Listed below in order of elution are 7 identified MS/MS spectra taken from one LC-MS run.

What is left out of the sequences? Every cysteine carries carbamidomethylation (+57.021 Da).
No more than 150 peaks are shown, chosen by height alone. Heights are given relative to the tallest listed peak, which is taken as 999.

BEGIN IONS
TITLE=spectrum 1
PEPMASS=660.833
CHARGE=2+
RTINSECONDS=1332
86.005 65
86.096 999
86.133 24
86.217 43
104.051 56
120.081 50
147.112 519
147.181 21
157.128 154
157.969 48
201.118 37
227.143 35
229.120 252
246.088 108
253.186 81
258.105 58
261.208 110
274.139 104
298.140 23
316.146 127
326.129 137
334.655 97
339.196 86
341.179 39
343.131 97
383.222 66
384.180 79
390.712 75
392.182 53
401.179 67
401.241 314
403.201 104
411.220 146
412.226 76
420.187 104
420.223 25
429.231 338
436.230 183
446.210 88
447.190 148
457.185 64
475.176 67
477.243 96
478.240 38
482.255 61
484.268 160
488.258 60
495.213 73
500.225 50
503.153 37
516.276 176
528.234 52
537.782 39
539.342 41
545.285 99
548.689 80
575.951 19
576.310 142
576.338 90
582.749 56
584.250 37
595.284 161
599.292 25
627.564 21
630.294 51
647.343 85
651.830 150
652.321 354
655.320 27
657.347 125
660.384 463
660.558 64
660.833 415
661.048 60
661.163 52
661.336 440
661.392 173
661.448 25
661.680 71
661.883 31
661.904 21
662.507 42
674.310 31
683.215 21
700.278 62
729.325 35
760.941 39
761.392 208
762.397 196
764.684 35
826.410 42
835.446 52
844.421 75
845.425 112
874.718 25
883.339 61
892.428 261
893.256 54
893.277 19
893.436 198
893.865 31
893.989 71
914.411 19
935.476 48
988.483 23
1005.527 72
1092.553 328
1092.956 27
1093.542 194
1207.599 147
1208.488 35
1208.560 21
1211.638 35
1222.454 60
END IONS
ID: IDSLMNAVGCLK, firm, 99%
Mods: only the fixed ones; Elemental formula: C55H97N15O18S2; Calculated mass: 1319.6577 Da; Matched intensity: 52%; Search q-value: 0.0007; Protein match: Outer dense fiber protein 2 (ODF2, A0A3Q2H439); Protein positions: 210-221; Taxon: Equus caballus
Matched peaks:
imm. L/I 86.096
imm. M 104.051
y(1)+ 147.112
a(2)+ 201.118
b(2)+ 229.120
internal MN 246.088
b(3)-H2O+ 298.140
b(3)+ 316.146
y(3)-NH3+ 403.201
b(4)-H2O+ 411.220
b(4)-H2O+ iso1 412.226
y(3)+ 420.223
b(4)+ 429.231
internal DSLM 447.190
y(4)+ 477.243
y(10)-H2O++ 537.782
y(5)+ 576.310
y(11)-H2O++ 595.284
y(6)+ 647.343
precursor-H2O++ 651.830
precursor-NH3++ 652.321
precursor++ 660.833
precursor++ iso1 661.336
b(6)+ 674.310
y(7)+ 761.392
y(7)+ iso1 762.397
b(8)-H2O+ 826.410
b(8)+ 844.421
y(8)+ 892.428
y(8)+ iso1 893.436
y(9)-NH3+ 988.483
y(9)+ 1005.527
y(10)+ 1092.553
y(11)+ 1207.599

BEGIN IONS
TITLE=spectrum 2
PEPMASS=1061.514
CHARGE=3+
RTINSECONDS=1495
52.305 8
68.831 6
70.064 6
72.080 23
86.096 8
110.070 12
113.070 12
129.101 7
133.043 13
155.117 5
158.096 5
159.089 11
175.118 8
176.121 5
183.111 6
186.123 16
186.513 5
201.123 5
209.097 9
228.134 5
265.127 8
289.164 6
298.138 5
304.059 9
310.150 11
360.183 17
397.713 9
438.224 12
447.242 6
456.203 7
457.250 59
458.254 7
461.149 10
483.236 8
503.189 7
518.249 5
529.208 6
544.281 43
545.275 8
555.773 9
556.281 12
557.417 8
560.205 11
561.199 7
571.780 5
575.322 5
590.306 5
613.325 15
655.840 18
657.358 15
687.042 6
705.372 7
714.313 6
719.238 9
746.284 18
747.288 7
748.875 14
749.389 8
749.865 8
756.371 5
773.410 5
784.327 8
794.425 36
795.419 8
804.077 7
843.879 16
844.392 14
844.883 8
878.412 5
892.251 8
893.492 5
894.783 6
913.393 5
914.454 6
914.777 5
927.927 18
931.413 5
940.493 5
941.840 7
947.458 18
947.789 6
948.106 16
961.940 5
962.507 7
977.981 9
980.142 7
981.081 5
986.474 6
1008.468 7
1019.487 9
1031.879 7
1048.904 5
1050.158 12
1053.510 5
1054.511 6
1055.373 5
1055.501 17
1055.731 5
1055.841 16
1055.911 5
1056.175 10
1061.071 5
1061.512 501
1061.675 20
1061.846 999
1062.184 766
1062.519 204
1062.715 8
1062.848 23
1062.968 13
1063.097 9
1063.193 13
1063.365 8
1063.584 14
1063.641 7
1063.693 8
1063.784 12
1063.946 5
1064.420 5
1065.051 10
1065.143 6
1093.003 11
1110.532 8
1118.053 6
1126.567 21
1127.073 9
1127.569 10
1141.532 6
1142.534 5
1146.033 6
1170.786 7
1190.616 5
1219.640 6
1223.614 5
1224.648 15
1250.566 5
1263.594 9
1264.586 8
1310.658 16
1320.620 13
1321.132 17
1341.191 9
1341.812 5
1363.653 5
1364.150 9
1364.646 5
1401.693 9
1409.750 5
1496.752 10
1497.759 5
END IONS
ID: GAVDCGWGKPISESLESVSLGCVHISPANR, firm, 99%
Mods: only the fixed ones; Elemental formula: C135H216N40O45S2; Calculated mass: 3181.5285 Da; Matched intensity: 81%; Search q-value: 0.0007; Protein match: Sperm acrosome associated 1 (SPACA1, A0A9L0SUM9); Protein positions: 123-152; Taxon: Equus caballus
Matched peaks:
imm. P 70.064
imm. V 72.080
imm. L/I 86.096
imm. H 110.070
imm. C(cam) 133.043
imm. W 159.089
y(1)+ 175.118
internal IS-H2O 183.111
internal GK 186.123
internal IS 201.123
b(3)+ 228.134
y(2)+ 289.164
y(7)++ 397.713
y(8)++ 447.242
y(4)+ 457.250
y(4)+ iso1 458.254
b(5)+ 503.189
y(9)-H2O++ 518.249
y(5)+ 544.281
y(10)++ 555.773
b(6)+ 560.205
y(12)++ 655.840
y(6)+ 657.358
y(13)++ 705.372
b(14)-NH3++ 714.313
b(7)+ 746.284
b(7)+ iso1 747.288
y(14)++ 748.875
y(7)+ 794.425
b(16)++ 843.879
b(17)-H2O++ 878.412
y(8)+ 893.492
b(9)-H2O+ 913.393
b(18)-H2O++ 927.927
b(9)+ 931.413
y(18)++ 977.981
y(9)+ 1053.510
y(9)+ iso1 1054.511
precursor-H2O+++ 1055.501
precursor-H2O+++ iso1 1055.841
precursor-H2O+++ iso2 1056.175
precursor+++ 1061.512
precursor+++ iso1 1061.846
precursor+++ iso2 1062.184
precursor+++ iso3 1062.519
y(10)+ 1110.532
y(21)-NH3++ 1118.053
y(21)++ 1126.567
y(21)++ iso1 1127.073
y(21)++ iso2 1127.569
b(11)+ 1141.532
b(11)+ iso1 1142.534
y(22)++ 1190.616
y(11)+ 1223.614
b(24)++ 1263.594
y(12)+ 1310.658
b(26)++ 1363.653
b(26)++ iso1 1364.150
b(26)++ iso2 1364.646
y(13)+ 1409.750
y(14)+ 1496.752
y(14)+ iso1 1497.759

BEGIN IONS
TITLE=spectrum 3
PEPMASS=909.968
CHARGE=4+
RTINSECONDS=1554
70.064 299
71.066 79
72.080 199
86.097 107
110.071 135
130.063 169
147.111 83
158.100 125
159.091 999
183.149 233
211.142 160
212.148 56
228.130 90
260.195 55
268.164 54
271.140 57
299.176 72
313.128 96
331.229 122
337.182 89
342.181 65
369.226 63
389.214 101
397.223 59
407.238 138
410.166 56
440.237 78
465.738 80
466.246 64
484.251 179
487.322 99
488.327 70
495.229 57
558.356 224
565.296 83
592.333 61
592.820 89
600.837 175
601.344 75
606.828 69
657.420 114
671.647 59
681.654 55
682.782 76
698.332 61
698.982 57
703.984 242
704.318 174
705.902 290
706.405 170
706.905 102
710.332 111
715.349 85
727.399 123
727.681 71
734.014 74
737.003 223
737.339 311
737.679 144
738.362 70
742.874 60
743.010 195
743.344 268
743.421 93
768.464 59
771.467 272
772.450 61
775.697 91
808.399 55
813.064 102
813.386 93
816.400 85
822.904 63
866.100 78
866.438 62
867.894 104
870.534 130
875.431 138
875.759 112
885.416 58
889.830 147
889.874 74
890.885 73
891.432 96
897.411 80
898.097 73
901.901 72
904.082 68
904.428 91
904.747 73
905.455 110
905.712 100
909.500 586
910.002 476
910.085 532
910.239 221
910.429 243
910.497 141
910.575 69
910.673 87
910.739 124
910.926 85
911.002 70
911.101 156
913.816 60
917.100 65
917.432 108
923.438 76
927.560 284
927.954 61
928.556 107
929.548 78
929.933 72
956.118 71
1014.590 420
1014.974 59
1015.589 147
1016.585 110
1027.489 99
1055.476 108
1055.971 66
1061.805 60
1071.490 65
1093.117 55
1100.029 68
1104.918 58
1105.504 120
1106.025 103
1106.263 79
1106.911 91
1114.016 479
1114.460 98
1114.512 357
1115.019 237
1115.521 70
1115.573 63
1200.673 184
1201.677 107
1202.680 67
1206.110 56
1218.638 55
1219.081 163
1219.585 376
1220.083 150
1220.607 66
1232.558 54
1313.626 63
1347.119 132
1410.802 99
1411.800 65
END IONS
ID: LGVHPTSCHGWIIGEHGDSSVPLWSGVNVAGVALK, good, 90%
Mods: only the fixed ones; Elemental formula: C163H250N46O47S; Calculated mass: 3635.8307 Da; Matched intensity: 48%; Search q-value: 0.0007; Protein match: L-lactate dehydrogenase (LDHC, A0A5F5PIH4); Protein positions: 178-212; Taxon: Equus caballus
Matched peaks:
imm. P 70.064
imm. V 72.080
imm. L/I 86.097
imm. H 110.071
y(1)+ 147.111
imm. W 159.091
internal PL-CO 183.149
internal PL 211.142
y(2)+ 260.195
internal GVN 271.140
y(3)+ 331.229
internal PLW 397.223
b(4)+ 407.238
internal PLWS 484.251
y(5)+ 487.322
b(9)++ 495.229
y(6)+ 558.356
y(12)-NH3++ 592.333
y(12)++ 600.837
y(12)++ iso1 601.344
y(7)+ 657.420
y(14)++ 705.902
y(14)++ iso1 706.405
y(14)++ iso2 706.905
b(21)+++ 743.010
b(21)+++ iso1 743.344
y(8)+ 771.467
b(23)+++ 813.064
b(15)++ 822.904
y(9)+ 870.534
b(16)++ 891.432
b(25)+++ 904.082
precursor-H2O++++ 905.455
precursor-NH3++++ 905.712
y(10)+ 927.560
y(10)+ iso1 928.556
b(27)+++ 956.118
y(11)+ 1014.590
y(11)+ iso1 1015.589
y(11)+ iso2 1016.585
b(20)-H2O++ 1055.476
b(20)-H2O++ iso1 1055.971
b(21)++ 1114.016
b(21)++ iso1 1114.512
b(21)++ iso2 1115.019
b(21)++ iso3 1115.521
y(12)+ 1200.673
y(12)+ iso1 1201.677
y(12)+ iso2 1202.680
b(23)++ 1219.081
b(23)++ iso1 1219.585
b(23)++ iso2 1220.083
b(11)+ 1232.558
y(14)+ 1410.802
y(14)+ iso1 1411.800

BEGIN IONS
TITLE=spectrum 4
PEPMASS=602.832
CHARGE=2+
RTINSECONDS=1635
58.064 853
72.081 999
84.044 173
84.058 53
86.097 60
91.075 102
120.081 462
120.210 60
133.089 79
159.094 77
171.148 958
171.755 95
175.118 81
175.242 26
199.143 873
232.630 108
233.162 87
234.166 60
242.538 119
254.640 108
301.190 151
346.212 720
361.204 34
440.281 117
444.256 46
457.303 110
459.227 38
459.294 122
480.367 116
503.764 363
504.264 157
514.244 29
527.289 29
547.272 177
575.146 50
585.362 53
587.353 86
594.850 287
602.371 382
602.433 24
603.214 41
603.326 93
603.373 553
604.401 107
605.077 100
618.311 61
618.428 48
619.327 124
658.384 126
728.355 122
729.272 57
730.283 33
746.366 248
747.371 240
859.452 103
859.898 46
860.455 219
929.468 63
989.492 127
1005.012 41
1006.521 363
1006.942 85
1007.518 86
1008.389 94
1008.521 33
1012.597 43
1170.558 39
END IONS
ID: VVFIQAWWR, firm, 99%
Mods: none; Elemental formula: C61H85N15O11; Calculated mass: 1203.6553 Da; Matched intensity: 57%; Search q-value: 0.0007; Protein match: IQ motif containing F5 (IQCF5, F6PJS5); Protein positions: 53-61; Taxon: Equus caballus
Matched peaks:
imm. V 72.081
imm. Q-NH3 84.044
imm. L/I 86.097
imm. F 120.081
imm. W 159.094
a(2)+ 171.148
y(1)+ 175.118
b(2)+ 199.143
b(3)+ 346.212
b(4)+ 459.294
y(7)++ 503.764
y(7)++ iso1 504.264
y(3)+ 547.272
b(5)+ 587.353
y(4)+ 618.311
b(6)+ 658.384
y(5)+ 746.366
y(5)+ iso1 747.371
y(6)+ 859.452
y(7)-NH3+ 989.492
y(7)+ 1006.521
y(7)+ iso1 1007.518
y(7)+ iso2 1008.521

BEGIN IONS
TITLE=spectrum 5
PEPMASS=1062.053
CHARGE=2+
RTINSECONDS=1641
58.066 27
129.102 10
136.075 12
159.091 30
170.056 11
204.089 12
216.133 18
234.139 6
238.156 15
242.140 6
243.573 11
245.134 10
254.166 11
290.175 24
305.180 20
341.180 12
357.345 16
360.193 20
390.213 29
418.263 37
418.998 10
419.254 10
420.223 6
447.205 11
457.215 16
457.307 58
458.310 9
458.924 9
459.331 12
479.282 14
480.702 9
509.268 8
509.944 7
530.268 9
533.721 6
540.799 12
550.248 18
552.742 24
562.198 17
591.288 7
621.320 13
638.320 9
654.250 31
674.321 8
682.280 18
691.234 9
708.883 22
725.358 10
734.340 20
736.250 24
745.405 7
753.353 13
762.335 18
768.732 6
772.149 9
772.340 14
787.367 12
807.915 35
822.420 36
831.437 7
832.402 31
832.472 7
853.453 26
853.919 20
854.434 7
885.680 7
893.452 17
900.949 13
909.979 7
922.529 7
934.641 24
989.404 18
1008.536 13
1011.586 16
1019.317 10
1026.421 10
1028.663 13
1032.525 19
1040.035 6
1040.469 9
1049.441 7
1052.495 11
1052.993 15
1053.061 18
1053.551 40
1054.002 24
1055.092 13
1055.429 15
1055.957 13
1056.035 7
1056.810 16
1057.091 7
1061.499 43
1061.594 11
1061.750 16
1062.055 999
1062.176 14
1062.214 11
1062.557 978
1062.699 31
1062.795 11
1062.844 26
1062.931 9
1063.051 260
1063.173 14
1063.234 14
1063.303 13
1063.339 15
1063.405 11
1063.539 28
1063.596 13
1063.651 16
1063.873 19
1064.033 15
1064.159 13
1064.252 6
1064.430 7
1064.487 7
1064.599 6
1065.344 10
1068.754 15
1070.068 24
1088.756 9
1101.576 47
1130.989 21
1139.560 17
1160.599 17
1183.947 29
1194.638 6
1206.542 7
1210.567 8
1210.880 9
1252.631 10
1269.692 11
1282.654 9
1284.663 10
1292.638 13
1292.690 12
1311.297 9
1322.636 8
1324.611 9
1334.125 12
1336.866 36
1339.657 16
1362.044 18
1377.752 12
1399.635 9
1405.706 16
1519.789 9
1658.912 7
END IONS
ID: RPGVYTATWPYLNWIASK, good, 90%
Mods: none; Elemental formula: C102H147N25O25; Calculated mass: 2122.1000 Da; Matched intensity: 51%; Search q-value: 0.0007; Protein match: Acrosin (ACR, F6ZRT9); Protein positions: 272-289; Taxon: Equus caballus
Matched peaks:
y(1)-H2O+ 129.102
imm. Y 136.075
imm. W 159.091
y(2)-H2O+ 216.133
b(2)+ 254.166
y(3)+ 305.180
y(4)+ 418.263
b(11)-NH3++ 638.320
b(7)+ 745.405
b(15)-H2O++ 900.949
b(15)++ 909.979
b(9)+ 1032.525
precursor-H2O++ 1053.061
precursor-NH3++ 1053.551
precursor++ 1062.055
precursor++ iso1 1062.557
b(11)+ 1292.638
b(12)+ 1405.706
b(13)+ 1519.789

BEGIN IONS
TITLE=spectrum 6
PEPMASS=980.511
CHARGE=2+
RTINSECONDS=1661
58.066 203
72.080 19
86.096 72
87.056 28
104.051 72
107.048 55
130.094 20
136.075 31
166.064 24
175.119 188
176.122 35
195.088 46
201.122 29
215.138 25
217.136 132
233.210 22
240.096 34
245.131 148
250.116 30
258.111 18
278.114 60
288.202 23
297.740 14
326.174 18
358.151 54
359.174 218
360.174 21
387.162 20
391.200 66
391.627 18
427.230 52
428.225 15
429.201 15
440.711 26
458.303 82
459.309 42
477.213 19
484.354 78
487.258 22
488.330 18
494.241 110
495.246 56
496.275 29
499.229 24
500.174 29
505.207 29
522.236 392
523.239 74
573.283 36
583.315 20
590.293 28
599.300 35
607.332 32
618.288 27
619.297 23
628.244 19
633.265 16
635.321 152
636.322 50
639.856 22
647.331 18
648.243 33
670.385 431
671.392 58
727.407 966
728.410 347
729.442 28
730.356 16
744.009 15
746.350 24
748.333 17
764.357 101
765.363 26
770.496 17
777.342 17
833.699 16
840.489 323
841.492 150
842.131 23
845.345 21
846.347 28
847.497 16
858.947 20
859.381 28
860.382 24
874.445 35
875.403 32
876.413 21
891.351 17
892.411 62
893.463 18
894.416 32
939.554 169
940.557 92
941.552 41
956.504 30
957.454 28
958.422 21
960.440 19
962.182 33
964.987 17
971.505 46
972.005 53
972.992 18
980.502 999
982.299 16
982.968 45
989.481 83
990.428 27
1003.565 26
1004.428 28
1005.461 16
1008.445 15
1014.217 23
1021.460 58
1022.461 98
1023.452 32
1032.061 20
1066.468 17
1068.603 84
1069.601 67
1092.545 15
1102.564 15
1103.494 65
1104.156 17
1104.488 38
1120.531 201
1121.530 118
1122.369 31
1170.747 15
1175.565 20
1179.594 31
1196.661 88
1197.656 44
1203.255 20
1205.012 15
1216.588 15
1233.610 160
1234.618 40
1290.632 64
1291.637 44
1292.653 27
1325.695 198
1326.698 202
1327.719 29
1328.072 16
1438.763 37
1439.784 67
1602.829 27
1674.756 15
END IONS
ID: MLNYIEQEVIGPDGLIR, firm, 99%
Mods: none; Elemental formula: C87H142N22O27S; Calculated mass: 1959.0135 Da; Matched intensity: 74%; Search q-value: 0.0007; Protein match: Rhophilin associated tail protein 1 (ROPN1, F6VE27); Protein positions: 183-199; Taxon: Equus caballus
Matched peaks:
imm. V 72.080
imm. L/I 86.096
imm. M 104.051
imm. Y 136.075
y(1)+ 175.119
y(1)+ iso1 176.122
a(2)+ 217.136
b(2)+ 245.131
internal NY-CO 250.116
internal NY 278.114
y(2)+ 288.202
b(3)+ 359.174
y(4)+ 458.303
y(4)+ iso1 459.309
a(4)+ 494.241
a(4)+ iso1 495.246
internal PDGLI 496.275
b(4)-NH3+ 505.207
b(4)+ 522.236
b(4)+ iso1 523.239
b(5)-NH3+ 618.288
b(5)-NH3+ iso1 619.297
b(5)+ 635.321
b(5)+ iso1 636.322
y(6)+ 670.385
y(6)+ iso1 671.392
y(7)+ 727.407
y(7)+ iso1 728.410
b(6)-H2O+ 746.350
b(6)+ 764.357
b(6)+ iso1 765.363
y(8)+ 840.489
y(8)+ iso1 841.492
b(7)-NH3+ 875.403
b(7)-NH3+ iso1 876.413
b(7)+ 892.411
y(9)+ 939.554
y(9)+ iso1 940.557
precursor-H2O++ 971.505
precursor-H2O++ iso1 972.005
precursor++ 980.502
b(8)-NH3+ 1004.428
b(8)+ 1021.460
y(10)+ 1068.603
y(10)+ iso1 1069.601
b(9)-NH3+ 1103.494
b(9)-NH3+ iso1 1104.488
b(9)+ 1120.531
b(9)+ iso1 1121.530
y(11)+ 1196.661
y(11)+ iso1 1197.656
b(10)-NH3+ 1216.588
b(10)+ 1233.610
b(10)+ iso1 1234.618
b(11)+ 1290.632
b(11)+ iso1 1291.637
y(12)+ 1325.695
y(12)+ iso1 1326.698
y(13)+ 1438.763

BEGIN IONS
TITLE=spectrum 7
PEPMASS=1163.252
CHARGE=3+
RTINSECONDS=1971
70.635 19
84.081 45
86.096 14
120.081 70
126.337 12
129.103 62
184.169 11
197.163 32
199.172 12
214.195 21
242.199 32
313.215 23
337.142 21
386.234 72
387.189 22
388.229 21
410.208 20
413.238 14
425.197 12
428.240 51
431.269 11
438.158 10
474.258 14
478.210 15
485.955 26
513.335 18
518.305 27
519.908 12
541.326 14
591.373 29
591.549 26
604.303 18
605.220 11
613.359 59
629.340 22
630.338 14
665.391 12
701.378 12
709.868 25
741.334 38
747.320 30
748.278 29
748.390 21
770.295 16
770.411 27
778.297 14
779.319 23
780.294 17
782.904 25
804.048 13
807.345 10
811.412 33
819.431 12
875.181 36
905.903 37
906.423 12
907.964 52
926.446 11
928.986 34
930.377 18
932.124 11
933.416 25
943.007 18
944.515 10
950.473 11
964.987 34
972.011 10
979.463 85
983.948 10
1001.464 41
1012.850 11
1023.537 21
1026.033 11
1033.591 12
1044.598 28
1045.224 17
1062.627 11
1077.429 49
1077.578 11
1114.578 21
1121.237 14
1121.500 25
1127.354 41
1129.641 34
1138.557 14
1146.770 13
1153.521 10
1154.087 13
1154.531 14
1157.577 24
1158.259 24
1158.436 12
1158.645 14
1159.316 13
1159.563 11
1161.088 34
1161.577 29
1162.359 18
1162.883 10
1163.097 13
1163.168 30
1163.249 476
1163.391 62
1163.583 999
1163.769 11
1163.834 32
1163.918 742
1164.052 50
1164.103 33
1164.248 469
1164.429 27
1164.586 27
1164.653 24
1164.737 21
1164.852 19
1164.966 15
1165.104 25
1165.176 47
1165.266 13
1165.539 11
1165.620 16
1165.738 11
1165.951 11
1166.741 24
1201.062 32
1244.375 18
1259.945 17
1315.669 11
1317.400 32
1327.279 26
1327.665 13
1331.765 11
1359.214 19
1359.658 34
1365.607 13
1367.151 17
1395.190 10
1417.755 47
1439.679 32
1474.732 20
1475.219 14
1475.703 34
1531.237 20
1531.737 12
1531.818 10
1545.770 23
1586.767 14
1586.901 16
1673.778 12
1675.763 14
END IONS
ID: KLADLCTGLQGFLIFHSFGGGTGSGFASLLMER, good, 90%
Mods: only the fixed ones; Elemental formula: C157H243N41O45S2; Calculated mass: 3486.7428 Da; Matched intensity: 53%; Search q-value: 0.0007; Protein match: Tubulin alpha chain (LOC100072403, A0A3Q2HH45); Protein positions: 209-241; Taxon: Equus caballus
Matched peaks:
imm. K-NH3 84.081
imm. L/I 86.096
imm. F 120.081
a(2)+ 214.195
a(5)+ 513.335
b(5)+ 541.326
b(6)+ 701.378
y(6)+ 748.390
y(7)+ 819.431
y(19)++ 979.463
y(9)+ 1023.537
b(11)+ 1157.577
b(22)++ 1161.088
precursor+++ 1163.249
precursor+++ iso1 1163.583
precursor+++ iso2 1163.918
precursor+++ iso3 1164.248
b(13)+ 1417.755
y(15)+ 1439.679
y(16)+ 1586.767
y(17)+ 1673.778

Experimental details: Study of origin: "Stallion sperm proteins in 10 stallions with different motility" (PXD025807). The sample analysed here came from Equus caballus. Sample conditions: material: spermatozoa; method: reversed-phase UHPLC, positive ESI, Q-TOF, auto MS/MS, label-free. The protease used was trypsin. How were the ions fragmented? By CID.